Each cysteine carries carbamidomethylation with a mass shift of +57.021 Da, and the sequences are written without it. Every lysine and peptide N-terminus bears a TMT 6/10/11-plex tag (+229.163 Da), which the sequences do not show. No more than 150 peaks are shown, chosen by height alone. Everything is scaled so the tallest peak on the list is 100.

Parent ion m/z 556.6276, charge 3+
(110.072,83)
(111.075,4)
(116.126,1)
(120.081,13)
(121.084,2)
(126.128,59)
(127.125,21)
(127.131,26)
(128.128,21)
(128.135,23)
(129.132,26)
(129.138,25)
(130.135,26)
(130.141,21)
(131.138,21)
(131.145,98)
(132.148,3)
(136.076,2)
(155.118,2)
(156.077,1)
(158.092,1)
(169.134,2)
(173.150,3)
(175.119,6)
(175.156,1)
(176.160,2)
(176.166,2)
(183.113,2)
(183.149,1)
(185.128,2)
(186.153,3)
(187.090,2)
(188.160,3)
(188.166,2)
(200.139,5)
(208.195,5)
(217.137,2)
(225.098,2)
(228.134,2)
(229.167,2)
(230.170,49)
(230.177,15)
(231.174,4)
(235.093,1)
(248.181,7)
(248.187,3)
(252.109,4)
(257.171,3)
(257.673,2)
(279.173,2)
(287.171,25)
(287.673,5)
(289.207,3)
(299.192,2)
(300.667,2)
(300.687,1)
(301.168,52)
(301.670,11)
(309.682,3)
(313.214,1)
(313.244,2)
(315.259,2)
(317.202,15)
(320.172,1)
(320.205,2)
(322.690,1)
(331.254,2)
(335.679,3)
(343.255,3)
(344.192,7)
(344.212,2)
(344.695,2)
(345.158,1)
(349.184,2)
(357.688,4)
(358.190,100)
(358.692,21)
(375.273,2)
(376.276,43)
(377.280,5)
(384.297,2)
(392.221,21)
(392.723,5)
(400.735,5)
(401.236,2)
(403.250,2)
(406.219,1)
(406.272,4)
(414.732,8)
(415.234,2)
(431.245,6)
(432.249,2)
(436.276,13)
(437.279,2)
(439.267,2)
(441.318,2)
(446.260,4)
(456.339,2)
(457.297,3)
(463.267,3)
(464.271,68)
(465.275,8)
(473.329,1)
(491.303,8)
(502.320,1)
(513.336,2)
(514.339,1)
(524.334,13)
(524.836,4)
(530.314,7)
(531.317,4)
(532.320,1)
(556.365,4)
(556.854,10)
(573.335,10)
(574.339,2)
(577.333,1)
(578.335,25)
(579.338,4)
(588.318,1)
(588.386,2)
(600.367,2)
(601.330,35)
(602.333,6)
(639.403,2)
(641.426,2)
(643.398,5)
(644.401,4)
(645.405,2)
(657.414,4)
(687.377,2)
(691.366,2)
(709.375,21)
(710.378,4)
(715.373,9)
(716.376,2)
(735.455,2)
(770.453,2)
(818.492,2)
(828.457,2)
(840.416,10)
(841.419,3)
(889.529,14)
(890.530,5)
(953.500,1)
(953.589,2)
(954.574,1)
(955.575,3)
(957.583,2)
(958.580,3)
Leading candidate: SFHNLMMSDK - confident
Formula: C67[13C]8H120N16[15N]2O20S2 | Precursor mass error: +2.0 ppm | Intensity explained: 76% | Bond coverage: 9 of 9 | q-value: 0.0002 | Protein: Inositol 1,4,5-trisphosphate-gated calcium channel ITPR3 (ITPR3, Q14573) | Organism: Homo sapiens
Marked peaks: 376.276 [y1 +K] | 491.303 [y2 +D] | 578.335 [y3 +S] | 709.375 [y4 +M] | 840.416 [y5 +M] | 953.500 [y6 +L] | 317.202 [b1 +S] | 464.271 [b2 +F] | 601.330 [b3 +H] | 301.168 [b3^2] | 715.373 [b4 +N] | 358.190 [b4^2] | 828.457 [b5 +L] | 414.732 [b5^2] | 691.366 [y4-H2O] | 446.260 [b2-H2O] | 349.184 [b4-H2O^2] | 406.219 [b5-NH3^2] | 289.207 [a1] | 436.276 [a2] | 573.335 [a3] | 687.377 [a4] | 200.139 [int NL-CO] | 228.134 [int NL] | 252.109 [int HN] | 110.072 [H immonium] | 120.081 [F immonium] | 230.170 [whole tag] | 126.128 [reporter ion] | 127.125 [reporter ion] | 127.131 [reporter ion] | 128.128 [reporter ion] | 128.135 [reporter ion] | 129.132 [reporter ion] | 129.138 [reporter ion] | 130.135 [reporter ion] | 130.141 [reporter ion] | 131.138 [reporter ion] | 131.145 [reporter ion] | 111.075 [H immonium M+1] | 121.084 [F immonium M+1] | 132.148 [reporter ion M+1] | 231.174 [whole tag M+1] | 301.670 [b3^2 M+1] | 358.692 [b4^2 M+1] | 377.280 [y1 M+1] | 415.234 [b5^2 M+1] | 437.279 [a2 M+1] | 465.275 [b2 M+1] | 574.339 [a3 M+1] | 579.338 [y3 M+1] | 602.333 [b3 M+1] | 710.378 [y4 M+1] | 716.376 [b4 M+1] | 841.419 [y5 M+1]

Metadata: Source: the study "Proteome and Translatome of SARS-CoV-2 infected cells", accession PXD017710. Sampled organism(s): Homo sapiens. The sample: run type: fraction series; material: cells; fraction: 8. Peptides were generated by digestion with trypsin. Instrument: Q Exactive HF; fragmentation: HCD.